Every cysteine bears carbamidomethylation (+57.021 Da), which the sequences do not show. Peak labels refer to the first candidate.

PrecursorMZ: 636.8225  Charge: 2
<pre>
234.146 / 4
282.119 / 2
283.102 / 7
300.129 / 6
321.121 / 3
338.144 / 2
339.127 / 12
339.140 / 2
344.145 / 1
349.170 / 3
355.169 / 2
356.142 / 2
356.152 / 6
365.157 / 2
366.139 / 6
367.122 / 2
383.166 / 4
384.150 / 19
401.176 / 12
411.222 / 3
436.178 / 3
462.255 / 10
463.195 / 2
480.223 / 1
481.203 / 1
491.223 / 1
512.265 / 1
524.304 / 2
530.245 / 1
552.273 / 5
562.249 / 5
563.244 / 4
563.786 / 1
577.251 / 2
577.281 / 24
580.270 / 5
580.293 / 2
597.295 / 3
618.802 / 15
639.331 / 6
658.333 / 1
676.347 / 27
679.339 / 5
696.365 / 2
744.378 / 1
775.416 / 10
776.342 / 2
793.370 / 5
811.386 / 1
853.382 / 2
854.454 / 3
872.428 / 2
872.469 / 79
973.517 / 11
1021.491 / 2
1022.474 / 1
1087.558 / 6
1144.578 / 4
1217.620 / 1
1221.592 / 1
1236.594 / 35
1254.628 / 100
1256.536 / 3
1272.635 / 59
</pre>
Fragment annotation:
- y2 +SK, 234.146
- y3 +D, 349.170
- y4 +L, 462.255
- y5 +D, 577.281
- y6 +V, 676.347
- y7 +V, 775.416
- y8 +P, 872.469
- y9 +T, 973.517
- y10 +N, 1087.558
- y11 +G, 1144.578
- b3 +QGN, 300.129
- b4 +T, 401.176
- b6 +PV, 597.295
- b7 +V, 696.365
- b8 +D, 811.386
- y6-18, 658.333
- y8-18, 854.454
- y11-18(2+), 563.786
- b3-18, 282.119
- b3-17, 283.102
- b4-18, 383.166
- b4-17, 384.150
- b5-18, 480.223
- b5-17, 481.203
- b6-17, 580.270
- b7-17, 679.339
- b10-18, 1021.491
- b10-17, 1022.474
- precursor, 1272.635
- internal-DLD, 344.145
- internal-PVVD, 411.222
- internal-PVVDL, 524.304
- internal-PVVDLD, 639.331
Peptide: QGNTPVVDLDSK (confident)
Modifications: none
Molecular formula: C53H89N15O21
Calculated mass: 1271.6357 Da
Cleavages seen: 10 of 11
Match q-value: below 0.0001
Neutral mass: 1271.630 Da
Order not fixed by the main ion series: S11-K12

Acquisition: The specimen is from Akkermansia muciniphila ATCC BAA-835. Experimental condition: strain: ATCC BAA-835; treatment: monoculture; medium: BHI base medium; material: cell pellet; time: 24 h. For digestion, trypsin was used. MS instrument: timsTOF Pro.